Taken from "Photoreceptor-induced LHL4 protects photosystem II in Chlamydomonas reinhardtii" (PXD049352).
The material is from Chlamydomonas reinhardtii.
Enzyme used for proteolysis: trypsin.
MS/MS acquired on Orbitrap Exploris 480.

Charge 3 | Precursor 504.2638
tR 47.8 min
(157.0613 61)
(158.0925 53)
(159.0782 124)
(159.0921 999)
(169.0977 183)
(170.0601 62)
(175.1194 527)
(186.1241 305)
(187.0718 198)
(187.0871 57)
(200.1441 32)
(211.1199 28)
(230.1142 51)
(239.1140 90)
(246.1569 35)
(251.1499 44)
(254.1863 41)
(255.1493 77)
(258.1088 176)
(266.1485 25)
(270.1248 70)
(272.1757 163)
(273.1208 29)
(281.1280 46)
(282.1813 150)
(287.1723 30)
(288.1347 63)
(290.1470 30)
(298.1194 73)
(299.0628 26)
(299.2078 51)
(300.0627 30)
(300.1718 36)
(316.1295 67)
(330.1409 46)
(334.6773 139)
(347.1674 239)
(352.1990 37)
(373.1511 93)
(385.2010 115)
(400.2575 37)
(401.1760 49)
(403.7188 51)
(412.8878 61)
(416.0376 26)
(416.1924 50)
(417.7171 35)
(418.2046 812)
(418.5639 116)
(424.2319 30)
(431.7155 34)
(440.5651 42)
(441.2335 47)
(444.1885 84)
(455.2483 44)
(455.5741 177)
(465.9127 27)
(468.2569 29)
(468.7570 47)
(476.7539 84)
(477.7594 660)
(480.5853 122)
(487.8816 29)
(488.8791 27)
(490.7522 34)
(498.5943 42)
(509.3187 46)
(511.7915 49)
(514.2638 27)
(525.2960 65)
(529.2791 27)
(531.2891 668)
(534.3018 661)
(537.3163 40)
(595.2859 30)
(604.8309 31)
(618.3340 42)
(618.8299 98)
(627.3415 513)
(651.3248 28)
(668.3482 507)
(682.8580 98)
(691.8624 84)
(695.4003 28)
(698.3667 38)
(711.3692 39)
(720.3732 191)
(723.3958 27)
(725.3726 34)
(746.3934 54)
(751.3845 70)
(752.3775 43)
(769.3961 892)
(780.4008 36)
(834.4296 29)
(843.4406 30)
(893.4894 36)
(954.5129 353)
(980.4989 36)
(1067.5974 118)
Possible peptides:
1. AGEWLK(cam)THLAGDR: 0.75
Explained peaks: [(159.09, "imm W"), (769.40, "y7"), (418.20, "y4"), (531.29, "y5"), (534.30, "y9 2+"), (477.76, "y8 2+"), (175.12, "y1"), (627.34, "y10 2+"), (668.35, "y6"), (954.51, "y8"), (347.17, "y3"), (187.07, "internal-GE"), (720.37, "y12 2+"), (258.11, "b3"), (272.18, "internal-WL-CO"), (334.68, "y6 2+"), (159.08, "internal-GE-CO"), (480.59, "y12 3+"), (1067.60, "y9"), (418.56, "y10 3+"), (385.20, "y7 2+"), (618.83, "y10-NH3 2+"), (682.86, "y11-H2O 2+"), (373.15, "internal-GEW"), (239.11, "internal-TH"), (691.86, "y11 2+"), (444.19, "b4"), (298.12, "internal-EW-H2O"), (751.38, "y7-H2O"), (316.13, "internal-EW"), (525.30, "y9-H2O 2+"), (288.13, "internal-EW-CO"), (158.09, "y1-NH3"), (230.11, "a3"), (299.21, "internal-LK(cam)"), (416.19, "a4"), (401.18, "y4-NH3"), (468.76, "y8-H2O 2+"), (330.14, "y3-NH3"), (251.15, "internal-HL"), (618.33, "y10-H2O 2+"), (537.32, "internal-LK(cam)TH"), (711.37, "y12-H2O 2+"), (400.26, "internal-LK(cam)T"), (352.20, "internal-THL"), (300.17, "internal-WL"), (980.50, "b8"), (490.75, "b8 2+"), (290.15, "y2"), (843.44, "b7"), (424.23, "internal-K(cam)TH"), (287.17, "internal-K(cam)T"), (273.12, "y2-NH3"), (651.32, "y6-NH3"), (211.12, "internal-TH-CO"), (514.26, "y5-NH3"), (266.15, "y5 2+")]